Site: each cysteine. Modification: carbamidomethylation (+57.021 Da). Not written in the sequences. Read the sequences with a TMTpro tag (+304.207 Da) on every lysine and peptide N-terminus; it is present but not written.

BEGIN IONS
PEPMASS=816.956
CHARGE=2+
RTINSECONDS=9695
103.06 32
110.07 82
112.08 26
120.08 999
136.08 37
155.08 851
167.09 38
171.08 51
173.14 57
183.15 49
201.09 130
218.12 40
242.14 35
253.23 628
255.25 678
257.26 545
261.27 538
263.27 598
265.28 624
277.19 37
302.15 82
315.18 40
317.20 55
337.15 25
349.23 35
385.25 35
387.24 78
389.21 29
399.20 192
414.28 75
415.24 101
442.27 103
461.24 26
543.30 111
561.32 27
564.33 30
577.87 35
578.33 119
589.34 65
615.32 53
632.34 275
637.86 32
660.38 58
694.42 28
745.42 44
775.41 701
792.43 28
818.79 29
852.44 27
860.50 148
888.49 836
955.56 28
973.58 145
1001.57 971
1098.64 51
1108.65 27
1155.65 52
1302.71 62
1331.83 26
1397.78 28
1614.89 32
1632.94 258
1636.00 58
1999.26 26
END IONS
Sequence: HFADLLPGFLQA (confidence 99%)
Modifications: only the fixed ones | Calculated mass: 1631.8996 Da | Share of listed intensity explained: 50% | Cleavages seen: 9 of 11 | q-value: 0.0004 | Peptide ends: one end was not made by the enzyme
Peak labels:
m/z 218.12: y2
m/z 632.34: y6
m/z 745.42: y7
m/z 442.27: b1
m/z 589.34: b2
m/z 660.38: b3
m/z 775.41: b4
m/z 888.49: b5
m/z 1001.57: b6
m/z 1155.65: b8
m/z 578.33: b8^2+
m/z 1302.71: b9
m/z 461.24: y4-17
m/z 615.32: y6-17
m/z 1397.78: b10-18
m/z 414.28: a1
m/z 860.50: a5
m/z 973.58: a6
m/z 155.08: int PG
m/z 110.07: imm. H
m/z 120.08: imm. F

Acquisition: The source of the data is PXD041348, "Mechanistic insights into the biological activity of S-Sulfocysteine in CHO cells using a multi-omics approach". The sample under study is from Cricetulus griseus. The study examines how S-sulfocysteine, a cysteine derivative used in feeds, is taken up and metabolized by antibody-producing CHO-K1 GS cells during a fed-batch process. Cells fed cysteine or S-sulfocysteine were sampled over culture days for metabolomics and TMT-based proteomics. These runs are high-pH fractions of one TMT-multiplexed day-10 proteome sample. Conditions of this sample: run type: fraction series; strain: CHO-K1 GS; material: cells; extract: tryptic peptides, high pH reversed-phase fraction; fraction: fraction 4. Digestion was done with trypsin. The spectra were recorded on timsTOF Pro.